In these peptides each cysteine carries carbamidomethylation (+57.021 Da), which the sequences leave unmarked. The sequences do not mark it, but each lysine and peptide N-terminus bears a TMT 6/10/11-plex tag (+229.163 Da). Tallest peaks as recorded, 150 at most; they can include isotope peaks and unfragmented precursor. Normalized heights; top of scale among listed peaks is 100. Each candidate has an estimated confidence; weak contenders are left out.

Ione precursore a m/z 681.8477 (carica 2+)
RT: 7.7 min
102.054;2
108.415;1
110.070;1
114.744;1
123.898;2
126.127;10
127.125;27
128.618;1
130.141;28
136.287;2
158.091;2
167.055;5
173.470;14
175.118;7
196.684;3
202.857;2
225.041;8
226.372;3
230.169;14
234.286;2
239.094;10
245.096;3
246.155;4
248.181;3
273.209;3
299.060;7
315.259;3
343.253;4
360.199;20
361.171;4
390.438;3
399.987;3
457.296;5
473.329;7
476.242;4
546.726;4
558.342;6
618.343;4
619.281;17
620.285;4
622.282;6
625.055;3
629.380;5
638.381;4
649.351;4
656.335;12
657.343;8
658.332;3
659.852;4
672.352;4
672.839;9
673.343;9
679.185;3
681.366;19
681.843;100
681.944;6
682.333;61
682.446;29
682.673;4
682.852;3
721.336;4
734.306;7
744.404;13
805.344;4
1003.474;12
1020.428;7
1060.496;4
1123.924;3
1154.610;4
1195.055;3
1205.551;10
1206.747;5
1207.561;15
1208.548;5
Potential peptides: {"LNTAN[Deamidated]GSDGGAR": "very high"}
Formula: C51[13C]4H92N17[15N]O22 | Calculated monoisotopic mass: 1361.6738 Da | Error: +5.2 ppm | Explained intensity: 49% | Bond coverage: 9 of 11 | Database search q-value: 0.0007 | From protein: TOG domain-containing protein (CHLRE_10g444400v5, A0A2K3DAQ4) | Taxon: Chlamydomonas reinhardtii | Precursor neutral mass: 1361.681 Da
What each peak is: 126.127 reporter ion | 127.125 reporter ion | 130.141 reporter ion | 158.091 y1-NH3 | 175.118 y1 | 230.169 cleaved tag | 246.155 y2 | 315.259 a1 | 343.253 b1 | 360.199 y4 | 457.296 b2 | 558.342 b3 | 619.281 y7 | 620.285 y7 M+1 | 629.380 b4 | 672.839 p-H2O 2+ | 673.343 p-NH3 2+ | 681.843 p 2+ | 734.306 y8 | 744.404 b5 | 805.344 y9 | 1003.474 b8 | 1020.428 y11 | 1060.496 b9

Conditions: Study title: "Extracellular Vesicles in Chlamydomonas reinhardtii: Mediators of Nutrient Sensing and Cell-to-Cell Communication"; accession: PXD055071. Material from Chlamydomonas reinhardtii was analysed. Conditions of this sample: material: extracellular vesicles from culture medium. Protease: trypsin. MS2 spectra: HCD, acquired on Orbitrap Fusion.